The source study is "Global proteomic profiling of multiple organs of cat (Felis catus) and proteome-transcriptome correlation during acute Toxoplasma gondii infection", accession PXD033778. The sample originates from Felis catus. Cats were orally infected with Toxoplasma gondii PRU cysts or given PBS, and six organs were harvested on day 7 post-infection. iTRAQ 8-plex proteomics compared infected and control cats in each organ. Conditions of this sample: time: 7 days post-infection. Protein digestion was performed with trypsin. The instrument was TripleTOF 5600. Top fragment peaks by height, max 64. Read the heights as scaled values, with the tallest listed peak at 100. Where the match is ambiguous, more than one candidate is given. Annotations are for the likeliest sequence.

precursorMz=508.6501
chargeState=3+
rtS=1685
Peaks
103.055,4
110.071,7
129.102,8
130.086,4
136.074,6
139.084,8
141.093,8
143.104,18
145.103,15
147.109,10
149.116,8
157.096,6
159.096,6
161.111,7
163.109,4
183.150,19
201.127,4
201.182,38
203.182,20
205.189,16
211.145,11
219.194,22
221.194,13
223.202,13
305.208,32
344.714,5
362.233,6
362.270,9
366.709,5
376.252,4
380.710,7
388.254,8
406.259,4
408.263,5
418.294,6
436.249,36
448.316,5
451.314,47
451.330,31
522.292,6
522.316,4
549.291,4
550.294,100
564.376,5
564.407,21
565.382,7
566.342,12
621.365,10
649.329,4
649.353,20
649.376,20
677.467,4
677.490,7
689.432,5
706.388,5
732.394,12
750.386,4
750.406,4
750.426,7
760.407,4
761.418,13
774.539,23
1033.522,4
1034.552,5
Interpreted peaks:
408.263 a1
436.249 b1
451.314 y1
522.292 a2
550.294 b2
564.407 y2
621.365 a3
649.376 b3
677.490 y3
732.394 b4-H2O
750.406 b4
774.539 y4
Leading candidate: [iTRAQ8plex]-MNVTPLLK[iTRAQ8plex]
ID confidence: near certain, 99%
Next best: nothing close
Modifications: an iTRAQ 8-plex tag on the N-terminus and an iTRAQ 8-plex tag on K8
Mass error: -5.4 ppm
Backbone bonds with an ion: 7 of 7
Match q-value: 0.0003
Measured neutral mass: 1522.928 Da
Residues whose order the peaks leave open: none